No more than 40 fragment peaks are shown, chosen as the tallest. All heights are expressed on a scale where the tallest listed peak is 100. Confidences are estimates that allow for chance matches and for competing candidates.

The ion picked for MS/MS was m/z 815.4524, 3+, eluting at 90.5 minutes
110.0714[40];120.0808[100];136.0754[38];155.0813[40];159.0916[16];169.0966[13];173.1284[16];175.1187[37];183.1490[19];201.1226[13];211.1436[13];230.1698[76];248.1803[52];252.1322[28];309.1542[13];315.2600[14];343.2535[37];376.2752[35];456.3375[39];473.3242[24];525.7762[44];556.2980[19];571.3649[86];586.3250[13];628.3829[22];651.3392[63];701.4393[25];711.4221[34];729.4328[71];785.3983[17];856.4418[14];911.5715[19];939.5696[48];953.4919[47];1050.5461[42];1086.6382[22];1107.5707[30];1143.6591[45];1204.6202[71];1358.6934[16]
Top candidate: (+229.16)-LLN(+0.98)GTPLFGPPGPPAAASPFHR
Match confidence: strong, 90%
Next best: none
Modified residues: a TMT 6/10/11-plex tag on the N-terminus and deamidation on N3
Precursor mass error: +5.7 ppm
Explained intensity: 85%
Backbone bonds with an ion: 16 of 21
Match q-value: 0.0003
Protein's organism: Bos taurus
Stretches of unproven order: P6-L7, A16-S18, P19-H21
Assigned peaks: y1 = 175.1187 | y4 = 556.2980 | y7 = 785.3983 | y8 = 856.4418 | y9 = 953.4919 | y10 = 1050.5461 | y10^2 = 525.7762 | y11 = 1107.5707 | y12 = 1204.6202 | y13^2 = 651.3392 | y14 = 1358.6934 | b1 = 343.2535 | b2 = 456.3375 | b3 = 571.3649 | b4 = 628.3829 | b5 = 729.4328 | b7 = 939.5696 | b8 = 1086.6382 | b9 = 1143.6591 | b5-H2O = 711.4221 | a1 = 315.2600 | a5 = 701.4393 | a7 = 911.5715 | GP internal = 155.0813 | PA internal = 169.0966 | PL-CO internal = 183.1490 | PL internal = 211.1436 | GPP internal = 252.1322 | GPPG internal = 309.1542 | H immonium = 110.0714 | F immonium = 120.0808 | whole tag = 230.1698

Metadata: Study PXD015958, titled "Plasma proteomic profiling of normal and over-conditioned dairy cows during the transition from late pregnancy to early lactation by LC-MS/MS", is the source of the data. This one is from Bos taurus. Recorded for this sample: strain: Holstein; material: blood plasma. Protein digestion was performed with trypsin. Acquisition was done on Q Exactive Plus.